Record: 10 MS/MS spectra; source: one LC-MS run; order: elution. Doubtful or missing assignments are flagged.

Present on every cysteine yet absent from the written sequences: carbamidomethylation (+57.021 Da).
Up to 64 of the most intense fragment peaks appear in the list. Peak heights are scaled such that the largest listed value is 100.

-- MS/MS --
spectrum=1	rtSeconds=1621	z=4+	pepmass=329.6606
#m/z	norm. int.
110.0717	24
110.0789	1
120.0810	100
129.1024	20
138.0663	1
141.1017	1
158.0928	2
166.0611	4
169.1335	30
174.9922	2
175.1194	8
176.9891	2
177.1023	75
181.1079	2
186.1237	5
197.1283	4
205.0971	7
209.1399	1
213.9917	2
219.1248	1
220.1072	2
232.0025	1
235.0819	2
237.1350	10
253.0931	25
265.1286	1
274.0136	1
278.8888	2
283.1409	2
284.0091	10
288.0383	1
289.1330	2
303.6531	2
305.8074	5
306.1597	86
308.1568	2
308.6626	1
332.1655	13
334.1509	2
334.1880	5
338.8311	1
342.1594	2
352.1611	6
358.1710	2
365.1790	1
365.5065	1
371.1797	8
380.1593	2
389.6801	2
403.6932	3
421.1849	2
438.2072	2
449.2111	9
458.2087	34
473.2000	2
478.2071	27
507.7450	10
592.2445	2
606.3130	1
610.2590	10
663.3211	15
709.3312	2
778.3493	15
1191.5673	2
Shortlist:
1) GFPVHDGKGDMR: 99%
Modifications: none
Theoretical neutral mass: 1314.6139 Da
Assigned peaks:
110.0717 → H immonium
120.0810 → F immonium
158.0928 → y1-NH3+
169.1335 → internal-PV-CO
175.1194 → y1+
177.1023 → a2+
186.1237 → internal-GK
197.1283 → internal-PV
205.0971 → b2+
209.1399 → internal-VH-CO
237.1350 → internal-VH
253.0931 → internal-HD
289.1330 → y2-NH3+
303.6531 → y5++
305.8074 → y8+++
306.1597 → y2+
332.1655 → y6++
334.1880 → internal-PVH
338.8311 → y9+++
352.1611 → internal-VHD
358.1710 → internal-DGKG
371.1797 → y10+++
389.6801 → y7++
421.1849 → y3+
438.2072 → internal-HDGK
449.2111 → y8-H2O++
458.2087 → y8++
478.2071 → y4+
507.7450 → y9++
606.3130 → y5+
663.3211 → y6+
778.3493 → y7+

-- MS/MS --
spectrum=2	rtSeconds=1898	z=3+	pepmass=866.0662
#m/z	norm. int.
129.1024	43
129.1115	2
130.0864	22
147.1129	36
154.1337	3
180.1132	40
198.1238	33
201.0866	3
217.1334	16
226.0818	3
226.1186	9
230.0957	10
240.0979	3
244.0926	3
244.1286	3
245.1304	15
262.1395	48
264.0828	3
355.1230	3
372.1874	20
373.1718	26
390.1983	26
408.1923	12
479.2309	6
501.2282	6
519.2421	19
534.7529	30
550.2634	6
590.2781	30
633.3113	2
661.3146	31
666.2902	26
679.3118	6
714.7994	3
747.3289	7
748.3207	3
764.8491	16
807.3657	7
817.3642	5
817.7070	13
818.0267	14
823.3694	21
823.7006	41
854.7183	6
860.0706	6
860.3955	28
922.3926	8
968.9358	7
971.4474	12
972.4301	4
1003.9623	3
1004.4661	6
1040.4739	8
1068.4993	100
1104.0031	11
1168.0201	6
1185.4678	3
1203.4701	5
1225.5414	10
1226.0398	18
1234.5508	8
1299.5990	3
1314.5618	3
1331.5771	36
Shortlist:
1) FPVHDGKGDMRKCPFYAAEQDK: 90%
Modifications: only the fixed ones
Theoretical neutral mass: 2595.1999 Da
Assigned peaks:
129.1024 → y1-H2O+
130.0864 → y1-NH3+
147.1129 → y1+
201.0866 → internal-AE
217.1334 → a2+
244.0926 → internal-QD
244.1286 → y2-H2O+
245.1304 → b2+
262.1395 → y2+
372.1874 → y3-H2O+
373.1718 → y3-NH3+
390.1983 → y3+
408.1923 → internal-PFY
479.2309 → internal-PFYA
501.2282 → y4-H2O+
519.2421 → y4+
534.7529 → y9++
550.2634 → internal-PFYAA
590.2781 → y5+
661.3146 → y6+
679.3118 → internal-PFYAAE
860.0706 → precursor-H2O+++
860.3955 → precursor-NH3+++
971.4474 → y8+
1003.9623 → b17++
1004.4661 → b17++ iso1
1068.4993 → y9+
1104.0031 → b19++

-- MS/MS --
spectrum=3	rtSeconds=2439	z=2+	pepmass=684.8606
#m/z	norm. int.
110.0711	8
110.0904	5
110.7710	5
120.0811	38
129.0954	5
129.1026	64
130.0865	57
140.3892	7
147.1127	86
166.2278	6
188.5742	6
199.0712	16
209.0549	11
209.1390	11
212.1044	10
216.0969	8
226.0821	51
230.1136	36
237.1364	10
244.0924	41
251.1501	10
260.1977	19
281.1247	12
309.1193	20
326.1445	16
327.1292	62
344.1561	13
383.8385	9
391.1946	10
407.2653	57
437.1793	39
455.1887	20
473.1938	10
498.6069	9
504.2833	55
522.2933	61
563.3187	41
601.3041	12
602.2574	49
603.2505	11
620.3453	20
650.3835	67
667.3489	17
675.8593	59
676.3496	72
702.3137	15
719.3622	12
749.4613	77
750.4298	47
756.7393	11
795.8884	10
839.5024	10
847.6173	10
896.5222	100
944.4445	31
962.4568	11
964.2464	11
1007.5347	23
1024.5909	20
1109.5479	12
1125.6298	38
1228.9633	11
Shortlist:
1) ENTQFVKDFLK: 99%
Modifications: none
Theoretical neutral mass: 1367.7085 Da
Assigned peaks:
120.0811 → F immonium
129.1026 → y1-H2O+
130.0865 → y1-NH3+
147.1127 → y1+
212.1044 → internal-TQ-H2O
216.0969 → a2+
226.0821 → b2-H2O+
230.1136 → internal-TQ
244.0924 → b2+
260.1977 → y2+
326.1445 → internal-NTQ-H2O
327.1292 → b3-H2O+
344.1561 → internal-NTQ
391.1946 → internal-KDF
407.2653 → y3+
455.1887 → b4-H2O+
473.1938 → b4+
504.2833 → y4-H2O+
522.2933 → y4+
563.3187 → y9++
602.2574 → b5-H2O+
620.3453 → y10++
650.3835 → y5+
675.8593 → precursor-H2O++
676.3496 → precursor-NH3++
702.3137 → b6-NH3+
749.4613 → y6+
896.5222 → y7+
944.4445 → b8-H2O+
962.4568 → b8+
1024.5909 → y8+
1125.6298 → y9+

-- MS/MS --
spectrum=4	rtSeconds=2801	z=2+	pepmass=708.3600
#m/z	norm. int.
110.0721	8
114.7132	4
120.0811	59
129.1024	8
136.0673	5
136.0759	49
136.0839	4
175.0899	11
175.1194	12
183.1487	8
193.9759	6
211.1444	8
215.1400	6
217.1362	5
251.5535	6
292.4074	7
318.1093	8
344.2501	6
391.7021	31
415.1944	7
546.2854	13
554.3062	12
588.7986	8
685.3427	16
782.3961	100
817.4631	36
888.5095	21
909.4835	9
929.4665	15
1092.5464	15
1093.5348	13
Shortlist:
1) (+42.01)-APLYFPMELHR: 99%
Modifications: acetylation on the N-terminus
Theoretical neutral mass: 1414.7067 Da
Assigned peaks:
110.0721 → H immonium
120.0811 → F immonium
136.0759 → Y immonium
175.1194 → y1+
183.1487 → internal-PL-CO
211.1444 → internal-PL
391.7021 → y6++
554.3062 → y4+
685.3427 → y5+
782.3961 → y6+
929.4665 → y7+
1092.5464 → y8+

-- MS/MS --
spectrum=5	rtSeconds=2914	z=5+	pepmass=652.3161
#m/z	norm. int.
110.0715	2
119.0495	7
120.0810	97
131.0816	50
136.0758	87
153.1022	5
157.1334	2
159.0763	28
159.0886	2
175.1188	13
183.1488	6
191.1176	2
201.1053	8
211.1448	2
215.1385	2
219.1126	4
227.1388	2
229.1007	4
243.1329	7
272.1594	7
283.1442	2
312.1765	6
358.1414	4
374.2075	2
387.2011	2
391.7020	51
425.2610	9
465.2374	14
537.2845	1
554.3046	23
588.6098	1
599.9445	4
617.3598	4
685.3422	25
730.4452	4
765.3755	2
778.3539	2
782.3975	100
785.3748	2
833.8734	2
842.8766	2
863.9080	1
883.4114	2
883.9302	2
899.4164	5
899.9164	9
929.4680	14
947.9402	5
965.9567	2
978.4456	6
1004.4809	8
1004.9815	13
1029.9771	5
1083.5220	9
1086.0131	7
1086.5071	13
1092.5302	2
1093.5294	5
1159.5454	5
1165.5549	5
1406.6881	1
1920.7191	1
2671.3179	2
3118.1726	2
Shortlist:
1) SALEEEMERNKDHPAFAPLYFPMELHR: 90%
Modifications: none
Theoretical neutral mass: 3256.5434 Da
Assigned peaks:
110.0715 → H immonium
120.0810 → F immonium
131.0816 → a2+
136.0758 → Y immonium
159.0763 → b2+
175.1188 → y1+
183.1488 → internal-PL-CO
191.1176 → internal-AF-CO
201.1053 → internal-PM-CO
211.1448 → internal-PL
215.1385 → internal-LE-CO
219.1126 → internal-AF
229.1007 → internal-PM
243.1329 → internal-LE
272.1594 → b3+
312.1765 → y2+
358.1414 → internal-PME
374.2075 → internal-PLY
387.2011 → internal-PAFA
391.7020 → y6++
425.2610 → y3+
465.2374 → y7++
537.2845 → y4-NH3+
554.3046 → y4+
685.3422 → y5+
765.3755 → y6-NH3+
782.3975 → y6+
833.8734 → b14++
929.4680 → y7+
978.4456 → b17++
1083.5220 → b19++
1092.5302 → y8+

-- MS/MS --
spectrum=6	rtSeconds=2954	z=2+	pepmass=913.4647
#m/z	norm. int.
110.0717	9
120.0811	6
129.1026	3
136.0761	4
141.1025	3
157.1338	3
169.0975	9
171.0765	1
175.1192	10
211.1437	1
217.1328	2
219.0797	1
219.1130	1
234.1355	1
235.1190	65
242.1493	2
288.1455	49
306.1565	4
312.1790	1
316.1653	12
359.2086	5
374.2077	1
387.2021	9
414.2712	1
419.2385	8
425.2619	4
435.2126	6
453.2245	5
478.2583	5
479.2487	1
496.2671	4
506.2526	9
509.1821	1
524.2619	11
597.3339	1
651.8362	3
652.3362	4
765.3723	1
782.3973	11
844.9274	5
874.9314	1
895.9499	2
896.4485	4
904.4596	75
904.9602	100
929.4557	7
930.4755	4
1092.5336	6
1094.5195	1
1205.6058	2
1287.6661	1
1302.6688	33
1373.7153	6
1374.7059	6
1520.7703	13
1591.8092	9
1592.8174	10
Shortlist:
1) HPAFAPLYFPMELHR: 99%
Modifications: none
Theoretical neutral mass: 1824.9134 Da
Assigned peaks:
110.0717 → H immonium
120.0811 → F immonium
136.0761 → Y immonium
141.1025 → internal-PA-CO
169.0975 → internal-PA
175.1192 → y1+
211.1437 → internal-PL
219.1130 → internal-AF
235.1190 → b2+
288.1455 → b3-H2O+
306.1565 → b3+
312.1790 → y2+
316.1653 → internal-PAF
374.2077 → internal-PLY
387.2021 → internal-PAFA
425.2619 → y3+
435.2126 → b4-H2O+
453.2245 → b4+
496.2671 → a5+
506.2526 → b5-H2O+
524.2619 → b5+
651.8362 → y10++
652.3362 → y10++ iso1
765.3723 → y6-NH3+
782.3973 → y6+
844.9274 → y14++
904.4596 → precursor-H2O++
904.9602 → precursor-H2O++ iso1
1092.5336 → y8+
1205.6058 → y9+
1302.6688 → y10+
1373.7153 → y11+
1520.7703 → y12+
1591.8092 → y13+
1592.8174 → y13+ iso1

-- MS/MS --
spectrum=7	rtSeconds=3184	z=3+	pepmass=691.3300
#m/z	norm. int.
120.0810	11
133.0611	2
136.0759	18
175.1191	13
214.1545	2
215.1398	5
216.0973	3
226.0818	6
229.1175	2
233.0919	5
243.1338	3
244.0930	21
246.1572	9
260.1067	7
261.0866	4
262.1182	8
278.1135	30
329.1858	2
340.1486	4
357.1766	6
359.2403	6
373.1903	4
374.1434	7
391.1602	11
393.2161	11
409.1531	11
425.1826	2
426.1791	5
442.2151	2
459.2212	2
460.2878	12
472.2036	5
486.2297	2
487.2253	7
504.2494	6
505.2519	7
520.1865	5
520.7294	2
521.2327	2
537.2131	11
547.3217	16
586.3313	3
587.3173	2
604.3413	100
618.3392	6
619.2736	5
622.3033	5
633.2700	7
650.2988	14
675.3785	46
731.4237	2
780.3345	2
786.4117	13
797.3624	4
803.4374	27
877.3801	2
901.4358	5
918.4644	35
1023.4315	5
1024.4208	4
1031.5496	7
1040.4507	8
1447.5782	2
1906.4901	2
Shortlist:
1) YNMQIFNELDQAGSTLAR isolated at M+1: 55%
2) YNMQIFN(+0.98)ELDQAGSTLAR: 30%
Assigned peaks (top candidate):
120.0810 → F immonium
136.0759 → Y immonium
175.1191 → y1+
215.1398 → internal-TL
216.0973 → internal-AGS
226.0818 → internal-NE-H2O
229.1175 → internal-LD
243.1338 → internal-EL
244.0930 → internal-NE
246.1572 → y2+
260.1067 → b2-H2O+
261.0866 → b2-NH3+
262.1182 → internal-FN
278.1135 → b2+
329.1858 → y7-H2O++
357.1766 → internal-NEL
359.2403 → y3+
373.1903 → internal-MQI
391.1602 → internal-FNE
393.2161 → y8-H2O++
409.1531 → b3+
460.2878 → y4+
472.2036 → internal-NELD
504.2494 → internal-IFNE
505.2519 → internal-IFNE iso1
520.1865 → b4-NH3+
537.2131 → b4+
547.3217 → y5+
586.3313 → y6-H2O+
587.3173 → y6-NH3+
604.3413 → y6+
622.3033 → a5+
633.2700 → b5-NH3+
650.2988 → b5+
675.3785 → y7+
780.3345 → b6-NH3+
786.4117 → y8-NH3+
797.3624 → b6+
803.4374 → y8+
901.4358 → y9-NH3+
918.4644 → y9+
1023.4315 → b8-NH3+
1031.5496 → y10+
1040.4507 → b8+

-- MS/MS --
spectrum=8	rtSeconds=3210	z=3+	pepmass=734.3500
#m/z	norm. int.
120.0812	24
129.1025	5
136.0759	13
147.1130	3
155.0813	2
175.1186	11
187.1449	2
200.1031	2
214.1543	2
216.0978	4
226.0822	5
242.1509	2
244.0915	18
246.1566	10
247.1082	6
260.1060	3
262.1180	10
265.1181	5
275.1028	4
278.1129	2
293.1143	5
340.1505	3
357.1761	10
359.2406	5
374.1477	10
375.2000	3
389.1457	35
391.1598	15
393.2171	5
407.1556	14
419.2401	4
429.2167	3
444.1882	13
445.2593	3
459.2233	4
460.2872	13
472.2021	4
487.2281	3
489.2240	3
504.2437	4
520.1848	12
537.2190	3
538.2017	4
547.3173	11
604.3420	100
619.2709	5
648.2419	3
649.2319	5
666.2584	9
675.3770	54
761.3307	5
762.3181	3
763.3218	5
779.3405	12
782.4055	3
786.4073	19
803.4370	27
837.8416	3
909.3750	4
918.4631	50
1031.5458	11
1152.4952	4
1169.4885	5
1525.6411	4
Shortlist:
1) EYNMQIFNELDQAGSTLAR isolated at M+1: 90%
Modifications: none
Theoretical neutral mass: 2199.0266 Da
Assigned peaks:
120.0812 → F immonium
136.0759 → Y immonium
175.1186 → y1+
200.1031 → internal-QA
214.1543 → internal-QI-CO
216.0978 → internal-AGS
226.0822 → internal-NE-H2O
242.1509 → internal-QI
244.0915 → internal-NE
246.1566 → y2+
260.1060 → internal-MQ
262.1180 → internal-FN
265.1181 → a2+
275.1028 → b2-H2O+
278.1129 → internal-YN
293.1143 → b2+
357.1761 → internal-NEL
359.2406 → y3+
374.1477 → internal-NMQ
375.2000 → internal-IFN
389.1457 → b3-H2O+
391.1598 → internal-FNE
393.2171 → y8-H2O++
407.1556 → b3+
460.2872 → y4+
472.2021 → internal-NELD
504.2437 → internal-IFNE
520.1848 → b4-H2O+
538.2017 → b4+
547.3173 → y5+
604.3420 → y6+
648.2419 → b5-H2O+
649.2319 → b5-NH3+
666.2584 → b5+
675.3770 → y7+
761.3307 → b6-H2O+
762.3181 → b6-NH3+
763.3218 → b6-NH3+ iso1
779.3405 → b6+
786.4073 → y8-NH3+
803.4370 → y8+
909.3750 → b7-NH3+
918.4631 → y9+
1031.5458 → y10+
1169.4885 → b9+
1525.6411 → b12+

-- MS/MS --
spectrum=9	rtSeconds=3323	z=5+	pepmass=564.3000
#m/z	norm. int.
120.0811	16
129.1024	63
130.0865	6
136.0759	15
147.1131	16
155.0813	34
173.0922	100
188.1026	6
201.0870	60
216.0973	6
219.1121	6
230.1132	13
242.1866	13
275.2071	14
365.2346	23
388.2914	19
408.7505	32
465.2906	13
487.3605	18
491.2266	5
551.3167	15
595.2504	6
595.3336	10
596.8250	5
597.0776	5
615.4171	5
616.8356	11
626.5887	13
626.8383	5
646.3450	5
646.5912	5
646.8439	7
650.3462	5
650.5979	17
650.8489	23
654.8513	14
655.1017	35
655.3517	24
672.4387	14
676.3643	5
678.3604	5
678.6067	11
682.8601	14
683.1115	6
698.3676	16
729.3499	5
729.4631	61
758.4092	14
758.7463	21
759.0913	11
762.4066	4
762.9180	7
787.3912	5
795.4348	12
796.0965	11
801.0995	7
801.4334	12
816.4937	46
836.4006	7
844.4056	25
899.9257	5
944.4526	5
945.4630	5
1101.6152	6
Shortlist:
1) (+42.01)-EPELLVAHAYTRYMGDLSGGQVLKK: 99%
Modifications: acetylation on the N-terminus
Theoretical neutral mass: 2816.4531 Da
Assigned peaks:
129.1024 → y1-H2O+
130.0865 → y1-NH3+
136.0759 → Y immonium
147.1131 → y1+
275.2071 → y2+
365.2346 → y7++
388.2914 → y3+
408.7505 → y8++
465.2906 → y9++
487.3605 → y4+
551.3167 → y11++
615.4171 → y5+
616.8356 → y12++
672.4387 → y6+
698.3676 → y13++
729.4631 → y7+
816.4937 → y8+
1101.6152 → y11+

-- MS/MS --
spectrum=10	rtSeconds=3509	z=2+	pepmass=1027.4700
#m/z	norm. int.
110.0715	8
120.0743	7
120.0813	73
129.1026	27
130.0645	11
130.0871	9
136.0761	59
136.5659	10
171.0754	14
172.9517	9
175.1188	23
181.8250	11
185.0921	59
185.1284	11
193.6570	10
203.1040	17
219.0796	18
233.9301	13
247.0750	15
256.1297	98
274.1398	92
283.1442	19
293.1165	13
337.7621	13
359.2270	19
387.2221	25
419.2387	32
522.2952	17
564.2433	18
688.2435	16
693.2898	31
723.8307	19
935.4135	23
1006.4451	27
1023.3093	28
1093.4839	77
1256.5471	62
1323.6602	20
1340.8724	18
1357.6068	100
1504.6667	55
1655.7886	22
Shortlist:
1) TTALYFTYSALEEEMER: 99%
Modifications: none
Theoretical neutral mass: 2052.9350 Da
Assigned peaks:
120.0813 → F immonium
136.0761 → Y immonium
175.1188 → y1+
185.0921 → b2-H2O+
185.1284 → internal-AL
203.1040 → b2+
256.1297 → b3-H2O+
274.1398 → b3+
359.2270 → a4+
387.2221 → b4+
564.2433 → y4+
693.2898 → y5+
935.4135 → y7+
1006.4451 → y8+
1093.4839 → y9+
1256.5471 → y10+
1357.6068 → y11+
1504.6667 → y12+

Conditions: Sample origin: Homo sapiens. Dissociation method: HCD.